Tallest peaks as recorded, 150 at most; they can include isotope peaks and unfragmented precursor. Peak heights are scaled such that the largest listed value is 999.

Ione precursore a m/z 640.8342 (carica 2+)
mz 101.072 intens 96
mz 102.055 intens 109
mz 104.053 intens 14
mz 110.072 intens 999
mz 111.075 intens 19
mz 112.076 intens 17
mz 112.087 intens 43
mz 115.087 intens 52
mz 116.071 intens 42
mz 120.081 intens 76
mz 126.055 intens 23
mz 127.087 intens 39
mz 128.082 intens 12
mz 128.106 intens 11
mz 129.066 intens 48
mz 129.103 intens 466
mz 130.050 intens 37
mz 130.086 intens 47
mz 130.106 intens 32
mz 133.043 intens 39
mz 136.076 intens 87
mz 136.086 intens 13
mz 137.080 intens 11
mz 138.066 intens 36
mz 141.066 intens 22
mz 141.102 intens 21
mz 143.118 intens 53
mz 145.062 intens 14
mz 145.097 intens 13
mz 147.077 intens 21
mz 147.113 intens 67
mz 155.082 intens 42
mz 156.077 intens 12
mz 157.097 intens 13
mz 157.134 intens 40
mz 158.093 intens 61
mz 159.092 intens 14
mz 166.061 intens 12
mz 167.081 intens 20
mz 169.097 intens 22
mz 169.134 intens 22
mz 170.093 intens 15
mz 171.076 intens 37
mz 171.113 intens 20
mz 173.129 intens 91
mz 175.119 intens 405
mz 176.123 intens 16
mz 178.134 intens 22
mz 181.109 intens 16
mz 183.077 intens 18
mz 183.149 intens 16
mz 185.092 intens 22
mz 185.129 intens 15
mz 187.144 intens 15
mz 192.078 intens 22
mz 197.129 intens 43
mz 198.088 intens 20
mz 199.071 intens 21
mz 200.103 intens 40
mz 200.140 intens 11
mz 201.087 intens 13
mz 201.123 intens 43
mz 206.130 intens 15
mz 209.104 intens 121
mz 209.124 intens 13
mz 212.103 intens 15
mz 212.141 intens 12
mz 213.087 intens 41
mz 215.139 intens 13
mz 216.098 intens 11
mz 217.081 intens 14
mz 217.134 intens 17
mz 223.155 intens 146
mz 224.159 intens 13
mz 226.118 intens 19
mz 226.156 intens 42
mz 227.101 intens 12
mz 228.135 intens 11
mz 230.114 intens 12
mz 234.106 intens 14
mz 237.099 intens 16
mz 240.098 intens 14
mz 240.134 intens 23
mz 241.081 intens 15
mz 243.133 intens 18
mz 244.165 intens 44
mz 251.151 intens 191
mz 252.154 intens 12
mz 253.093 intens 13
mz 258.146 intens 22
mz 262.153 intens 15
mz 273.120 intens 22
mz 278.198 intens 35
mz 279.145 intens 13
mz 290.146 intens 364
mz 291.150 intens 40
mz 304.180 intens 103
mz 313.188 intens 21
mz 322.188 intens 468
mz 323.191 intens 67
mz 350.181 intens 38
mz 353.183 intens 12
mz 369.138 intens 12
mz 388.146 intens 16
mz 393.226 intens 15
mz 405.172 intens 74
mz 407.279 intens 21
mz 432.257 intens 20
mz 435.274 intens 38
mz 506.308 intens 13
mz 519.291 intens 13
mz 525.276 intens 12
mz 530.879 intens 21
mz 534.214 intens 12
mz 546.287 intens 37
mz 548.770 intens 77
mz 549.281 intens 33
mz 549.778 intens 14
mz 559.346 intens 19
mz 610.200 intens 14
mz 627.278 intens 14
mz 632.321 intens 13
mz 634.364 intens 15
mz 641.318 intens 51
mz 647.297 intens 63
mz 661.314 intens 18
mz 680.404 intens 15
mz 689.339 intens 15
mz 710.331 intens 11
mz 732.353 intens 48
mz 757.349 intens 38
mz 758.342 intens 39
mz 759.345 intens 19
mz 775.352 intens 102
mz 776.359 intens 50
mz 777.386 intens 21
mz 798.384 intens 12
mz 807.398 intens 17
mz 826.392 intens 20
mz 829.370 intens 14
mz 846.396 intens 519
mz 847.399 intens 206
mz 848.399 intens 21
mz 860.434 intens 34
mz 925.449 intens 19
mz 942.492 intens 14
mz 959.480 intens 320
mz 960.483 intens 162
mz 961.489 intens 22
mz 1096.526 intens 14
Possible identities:
* IAHLAQIEDDR (fairly confident, 90%)
Chemical formula: C54H89N17O19
Monoisotopic mass: 1279.6521 Da
Explained intensity: 65%
Measured neutral mass: 1279.654 Da
Order not shown by the fragments: I1-A2
Annotation:
y1: 175.119
y2: 290.146
y3: 405.172
y4: 534.214
y5: 647.297
y6: 775.352
y7: 846.396
y8: 959.480
y9: 1096.526
y9²⁺: 548.770
b2: 185.129
b3: 322.188
b4: 435.274
b5: 506.308
b6: 634.364
y1-NH3: 158.093
y2-NH3: 273.120
y3-NH3: 388.146
y6-H2O: 757.349
y6-NH3: 758.342
y7-NH3: 829.370
b3-H2O: 304.180
a2: 157.134
a4: 407.279
parent-NH3²⁺: 632.321
int AH-CO: 181.109
int AQ: 200.103
int AH: 209.104
int IE-CO: 215.139
int HL-CO: 223.155
int IE: 243.133
int HL: 251.151
int LAQ: 313.188
int AHLA: 393.226
imm. Q: 101.072
imm. E: 102.055
imm. H: 110.072
imm. R-NH3: 112.087
imm. H M+1: 111.075
y1 M+1: 176.123
int HL-CO M+1: 224.159
int HL M+1: 252.154
y2 M+1: 291.150
b3 M+1: 323.191
y6-NH3 M+1: 759.345
y6 M+1: 776.359
y7 M+1: 847.399
y7 M+2: 848.399
y8 M+1: 960.483
y8 M+2: 961.489

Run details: Material from Homo sapiens was analysed. Nuclear protein extracts of untreated PBMCs, split into four fractions, digested and analysed by LC-MS/MS on a Q Exactive high-resolution mass spectrometer. The protease used was trypsin. These are HCD spectra.